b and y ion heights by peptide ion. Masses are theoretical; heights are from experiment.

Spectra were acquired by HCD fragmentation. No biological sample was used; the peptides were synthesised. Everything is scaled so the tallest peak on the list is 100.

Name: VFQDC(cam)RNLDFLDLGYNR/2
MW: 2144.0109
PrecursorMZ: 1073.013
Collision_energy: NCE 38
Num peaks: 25
175.119 28 y1
247.144 7 b2
289.162 6 y2
375.203 2 b3
452.225 4 y3
490.230 4 b4
509.247 13 y4
574.761 4 b9^2
622.331 100 y5
648.296 2 b10^2
737.358 10 y6
806.361 9 b6
828.402 21 y13^2
850.442 6 y7
920.404 6 b7
997.510 31 y8
1033.488 4 b8
1112.537 12 y9
1148.515 39 b9
1225.621 5 y10
1295.584 5 b10
1339.664 8 y11
1408.668 2 b11
1523.695 22 b12
1693.800 3 b14

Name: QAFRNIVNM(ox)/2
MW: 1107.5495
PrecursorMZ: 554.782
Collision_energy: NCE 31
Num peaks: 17
166.053 74 y1
200.103 9 b2
280.096 100 y2
347.171 1 b3
365.703 9 b6^2
379.165 11 y3
415.238 2 b7^2
455.234 2 y7^2
472.259 3 b8^2
503.272 3 b4
617.315 6 b5
730.399 27 b6
762.393 3 y6
829.468 70 b7
909.461 15 y7
943.511 23 b8
980.498 4 y8

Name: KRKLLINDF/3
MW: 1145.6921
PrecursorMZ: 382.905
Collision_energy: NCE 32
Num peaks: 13
166.086 100 y1
263.695 3 b4^2
281.113 13 y2
285.203 5 b2
320.237 36 b5^2
376.779 47 b6^2
413.298 6 b3
433.800 32 b7^2
491.314 36 b8^2
526.382 17 b4
639.466 47 b5
752.550 12 b6
866.593 2 b7

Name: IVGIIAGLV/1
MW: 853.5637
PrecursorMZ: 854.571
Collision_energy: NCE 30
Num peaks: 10
118.086 15 y1
213.160 100 b2
231.170 11 y2
270.181 12 b3
359.229 14 y4
383.265 26 b4
496.349 31 b5
567.386 5 b6
624.408 45 b7
737.492 22 b8